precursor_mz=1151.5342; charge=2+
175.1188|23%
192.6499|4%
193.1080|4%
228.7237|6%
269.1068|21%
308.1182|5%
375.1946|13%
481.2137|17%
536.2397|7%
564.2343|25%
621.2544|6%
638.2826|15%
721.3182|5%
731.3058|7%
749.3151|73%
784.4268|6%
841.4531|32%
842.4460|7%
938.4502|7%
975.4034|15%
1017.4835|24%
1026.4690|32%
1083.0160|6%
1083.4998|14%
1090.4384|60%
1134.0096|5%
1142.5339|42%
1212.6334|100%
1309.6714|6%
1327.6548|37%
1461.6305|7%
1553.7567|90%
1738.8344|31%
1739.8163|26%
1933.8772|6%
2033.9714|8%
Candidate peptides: {"HMTGHGQPEN[+0.9840]GTNVGPAQIAER": "99%"}
Precursor mass error: -0.8 ppm
Share of listed intensity explained: 81%
Bonds covered: 12 of 21
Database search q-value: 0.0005
Precursor neutral mass: 2301.054 Da
Order taken from the database: T3-G4, P8-E9, G11-V14, P16-I19, A20-E21
Peak annotations:
175.1188|23% y1
192.6499|4% ?
193.1080|4% ?
228.7237|6% ?
269.1068|21% b2
308.1182|5% ?
375.1946|13% y3
481.2137|17% ?
536.2397|7% a5
564.2343|25% b5
621.2544|6% b6
638.2826|15% ?
721.3182|5% a7
731.3058|7% b14^2
749.3151|73% b7
784.4268|6% y7
841.4531|32% y8
842.4460|7% ?
938.4502|7% y18^2
975.4034|15% b9
1017.4835|24% y20^2
1026.4690|32% ?
1083.0160|6% y21^2
1083.4998|14% ?
1090.4384|60% b10
1134.0096|5% ?
1142.5339|42% precursor-H2O^2
1212.6334|100% y12
1309.6714|6% ?
1327.6548|37% y13
1461.6305|7% b14
1553.7567|90% y15
1738.8344|31% y17
1739.8163|26% ?
1933.8772|6% ?
2033.9714|8% y20

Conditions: The sample analysed here came from Caulobacter vibrioides. Conditions of this sample: strain: NA1000 derivative; material: cells; extract: anti-FLAG co-immunoprecipitation after formaldehyde crosslinking. Digest: trypsin. Fragmentation by HCD; spectra measured on Q Exactive Plus.